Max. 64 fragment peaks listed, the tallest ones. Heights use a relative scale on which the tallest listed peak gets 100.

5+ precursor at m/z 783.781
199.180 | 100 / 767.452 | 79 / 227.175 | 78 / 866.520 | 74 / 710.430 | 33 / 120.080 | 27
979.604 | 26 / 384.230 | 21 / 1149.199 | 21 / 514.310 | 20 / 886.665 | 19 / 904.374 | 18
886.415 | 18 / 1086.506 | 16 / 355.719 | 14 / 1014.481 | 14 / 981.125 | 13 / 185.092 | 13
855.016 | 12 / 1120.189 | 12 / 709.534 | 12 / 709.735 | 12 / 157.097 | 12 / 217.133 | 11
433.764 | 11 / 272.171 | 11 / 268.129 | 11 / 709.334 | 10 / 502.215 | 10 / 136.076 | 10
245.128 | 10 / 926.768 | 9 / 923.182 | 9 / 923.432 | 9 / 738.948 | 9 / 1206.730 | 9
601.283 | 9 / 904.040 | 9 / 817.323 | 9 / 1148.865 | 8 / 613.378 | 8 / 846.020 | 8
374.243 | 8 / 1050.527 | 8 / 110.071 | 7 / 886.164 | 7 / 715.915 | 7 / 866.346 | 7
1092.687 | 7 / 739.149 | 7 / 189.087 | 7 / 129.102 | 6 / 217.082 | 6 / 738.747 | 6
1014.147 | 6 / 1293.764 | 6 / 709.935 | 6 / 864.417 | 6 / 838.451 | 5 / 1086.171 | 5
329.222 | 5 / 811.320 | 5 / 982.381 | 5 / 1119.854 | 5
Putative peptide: IIFPSTSEVYGMC[+57.0215]SDKYFDEDHSNLIVGPVNKPR (prob. 0.99)
Modified residues: carbamidomethylation on C13; Molecular formula: C174H264N44O55S2; Explained intensity: 77%; Bonds covered: 20 of 33
Peak assignments: 110.071 immonium H, 120.080 immonium F, 129.102 int VG-CO, 136.076 immonium Y, 157.097 int VG, 185.092 int PS, 189.087 int ST, 199.180 a2, 217.082 int SE, 217.133 int FP-CO, 227.175 b2, 245.128 int FP, 272.171 y2, 355.719 y6 2+, 374.243 b3, 384.230 y7 2+, 433.764 y8 2+, 502.215 int PSTSE, 514.310 y4, 601.283 int PSTSEV, 613.378 y5, 710.430 y6, 715.915 y13 2+, 767.452 y7, 866.520 y8, 926.768 y24 3+, 979.604 y9, 981.125 y25 3+, 1014.147 y26 3+, 1014.481 y26 3+ 13C, 1050.527 y18 2+, 1086.171 y28 3+, 1086.506 y28 3+ 13C, 1092.687 y10, 1119.854 y29 3+, 1120.189 y29 3+ 13C, 1148.865 y30 3+, 1149.199 y30 3+ 13C, 1206.730 y11, 1293.764 y12

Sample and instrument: The study's record names Escherichia coli and Homo sapiens. Experimental condition: material: purified recombinant PKA catalytic subunit; genotype: PKAc W196G; method: nano-LC C18, Orbitrap Fusion, HCD DDA.